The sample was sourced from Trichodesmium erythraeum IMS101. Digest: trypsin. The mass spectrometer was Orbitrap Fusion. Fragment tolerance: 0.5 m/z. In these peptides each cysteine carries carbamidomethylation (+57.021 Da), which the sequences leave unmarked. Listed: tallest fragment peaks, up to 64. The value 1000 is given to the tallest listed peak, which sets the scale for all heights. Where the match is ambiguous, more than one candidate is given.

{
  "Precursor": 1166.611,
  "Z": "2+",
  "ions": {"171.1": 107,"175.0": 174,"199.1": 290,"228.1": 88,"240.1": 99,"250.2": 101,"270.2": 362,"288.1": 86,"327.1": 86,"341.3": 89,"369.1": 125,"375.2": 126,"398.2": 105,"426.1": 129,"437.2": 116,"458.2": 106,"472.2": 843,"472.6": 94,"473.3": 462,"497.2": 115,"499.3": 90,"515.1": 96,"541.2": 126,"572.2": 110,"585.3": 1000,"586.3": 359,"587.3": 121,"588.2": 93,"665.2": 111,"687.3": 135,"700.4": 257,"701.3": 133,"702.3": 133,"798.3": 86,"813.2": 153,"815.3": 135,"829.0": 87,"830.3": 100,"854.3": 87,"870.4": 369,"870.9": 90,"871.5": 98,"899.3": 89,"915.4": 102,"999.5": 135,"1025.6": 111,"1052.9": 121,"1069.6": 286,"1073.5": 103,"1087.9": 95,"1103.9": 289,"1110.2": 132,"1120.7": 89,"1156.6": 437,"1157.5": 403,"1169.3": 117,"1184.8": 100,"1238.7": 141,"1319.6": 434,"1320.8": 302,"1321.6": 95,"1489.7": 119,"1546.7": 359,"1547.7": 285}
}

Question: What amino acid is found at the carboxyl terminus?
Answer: Arginine, written R.

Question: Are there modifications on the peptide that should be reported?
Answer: No, nothing to report.

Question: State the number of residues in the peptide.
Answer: Residue count: 23.

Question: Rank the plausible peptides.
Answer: VVAVSDSQGGIYSAQGLDIPSIR
Estimated confidence: 0.99

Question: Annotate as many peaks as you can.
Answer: [(171.1, "a2"), (175.0, "y1"), (199.1, "b2"), (270.2, "b3 or y2-H2O"), (288.1, "y2"), (341.3, "a4"), (369.1, "b4"), (375.2, "y3"), (472.2, "y4"), (585.3, "y5"), (586.3, "y5 13C"), (700.4, "y6"), (701.3, "y6 13C"), (815.3, "a9"), (870.4, "y8"), (1069.6, "y10"), (1156.6, "y11"), (1319.6, "y12"), (1489.7, "y14"), (1546.7, "y15"), (1547.7, "y15 13C")]

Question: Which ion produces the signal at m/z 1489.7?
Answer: The peak at m/z 1489.7 comes from y14, that is, the last 14 residues (GIYSAQGLDIPSIR), charge 1+.

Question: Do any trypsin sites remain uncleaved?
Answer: Zero missed sites.